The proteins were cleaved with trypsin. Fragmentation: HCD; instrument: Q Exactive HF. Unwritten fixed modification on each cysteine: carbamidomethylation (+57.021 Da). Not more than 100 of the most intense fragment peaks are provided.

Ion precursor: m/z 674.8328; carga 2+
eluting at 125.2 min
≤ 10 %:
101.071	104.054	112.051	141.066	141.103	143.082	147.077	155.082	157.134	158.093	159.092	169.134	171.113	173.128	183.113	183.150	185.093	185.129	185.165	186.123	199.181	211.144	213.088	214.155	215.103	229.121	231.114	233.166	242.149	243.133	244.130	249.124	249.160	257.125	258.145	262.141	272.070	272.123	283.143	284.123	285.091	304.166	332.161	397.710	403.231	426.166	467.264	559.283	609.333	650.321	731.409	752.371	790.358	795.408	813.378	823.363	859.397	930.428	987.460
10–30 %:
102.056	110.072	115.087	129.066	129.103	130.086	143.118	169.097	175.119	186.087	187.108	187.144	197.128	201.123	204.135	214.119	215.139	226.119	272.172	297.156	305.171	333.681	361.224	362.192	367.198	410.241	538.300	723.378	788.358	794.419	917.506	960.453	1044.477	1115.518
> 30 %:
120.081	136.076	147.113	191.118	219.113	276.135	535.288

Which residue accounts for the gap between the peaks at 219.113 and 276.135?
The step is 57.022; glycine (G) has residue mass 57.021 and matches it.

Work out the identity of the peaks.
147.113 [y1]; 204.135 [y2]; 367.198 [y3]; 535.288 [y5]; 650.321 [y6]; 813.378 [y7]; 960.453 [y8]; 219.113 [b2]; 276.135 [b3]; 129.103 [y1-H2O]; 130.086 [y1-NH3]; 186.123 [y2-H2O]; 187.108 [y2-NH3]; 191.118 [a2]; 242.149 [internal AGI]; 284.123 [internal DPA]; 332.161 [internal PAY]; 426.166 [internal FYD]; 120.081 [imm(F)]; 136.076 [imm(Y)]

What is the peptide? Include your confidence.
FAGIFYDPAYGK, secure, 99%

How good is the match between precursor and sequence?
theoretical_mz=674.8322; error=+0.8 ppm.